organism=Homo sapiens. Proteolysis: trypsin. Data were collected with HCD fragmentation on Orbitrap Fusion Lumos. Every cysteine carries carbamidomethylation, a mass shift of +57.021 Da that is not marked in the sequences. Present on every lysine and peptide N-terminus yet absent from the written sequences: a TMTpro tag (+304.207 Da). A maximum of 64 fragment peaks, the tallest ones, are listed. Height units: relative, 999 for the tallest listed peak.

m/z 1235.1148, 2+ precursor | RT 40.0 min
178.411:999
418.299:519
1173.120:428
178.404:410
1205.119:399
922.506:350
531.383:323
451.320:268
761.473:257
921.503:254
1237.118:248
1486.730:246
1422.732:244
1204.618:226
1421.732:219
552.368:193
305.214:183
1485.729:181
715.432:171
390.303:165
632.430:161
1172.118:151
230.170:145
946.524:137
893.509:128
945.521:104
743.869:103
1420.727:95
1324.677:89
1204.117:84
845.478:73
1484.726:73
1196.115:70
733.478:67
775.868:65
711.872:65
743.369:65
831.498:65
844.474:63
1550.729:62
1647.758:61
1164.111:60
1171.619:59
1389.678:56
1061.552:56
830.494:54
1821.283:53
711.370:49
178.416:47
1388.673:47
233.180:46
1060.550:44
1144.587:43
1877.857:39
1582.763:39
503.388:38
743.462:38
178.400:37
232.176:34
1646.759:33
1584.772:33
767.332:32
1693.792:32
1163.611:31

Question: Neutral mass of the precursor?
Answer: The neutral mass is 2468.215 Da, from (m/z − 1.00728) × 2.

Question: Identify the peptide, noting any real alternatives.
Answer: {"LLTECPPM(+15.99)M(+15.99)DTEYTK": 0.99}

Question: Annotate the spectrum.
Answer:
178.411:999 ?
418.299:519 b1
1173.120:428 ?
178.404:410 ?
1205.119:399 ?
922.506:350 ?
531.383:323 b2
451.320:268 y1
761.473:257 b4
921.503:254 b5
1237.118:248 ?
1486.730:246 ?
1422.732:244 ?
1204.618:226 ?
1421.732:219 ?
552.368:193 y2
305.214:183 cleaved tag
1485.729:181 ?
715.432:171 y3
390.303:165 a1
632.430:161 b3
1172.118:151 ?
230.170:145 ?
946.524:137 ?
893.509:128 a5
945.521:104 y5
743.869:103 ?
1420.727:95 ?
1324.677:89 ?
1204.117:84 ?
845.478:73 ?
1484.726:73 y10-CH4SO
1196.115:70 ?
733.478:67 a4
775.868:65 ?
711.872:65 ?
743.369:65 ?
831.498:65 ?
844.474:63 y4
1550.729:62 ?
1647.758:61 ?
1164.111:60 ?
1171.619:59 ?
1389.678:56 ?
1061.552:56 y6 M+1
830.494:54 ?
1821.283:53 ?
711.370:49 ?
178.416:47 ?
1388.673:47 ?
233.180:46 ?
1060.550:44 y6
1144.587:43 ?
1877.857:39 ?
1582.763:39 ?
503.388:38 a2
743.462:38 b4-H2O
178.400:37 ?
232.176:34 ?
1646.759:33 ?
1584.772:33 ?
767.332:32 ?
1693.792:32 ?
1163.611:31 ?

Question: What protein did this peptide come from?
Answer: Exportin-2 (CSE1L, P55060), residues 849 to 863.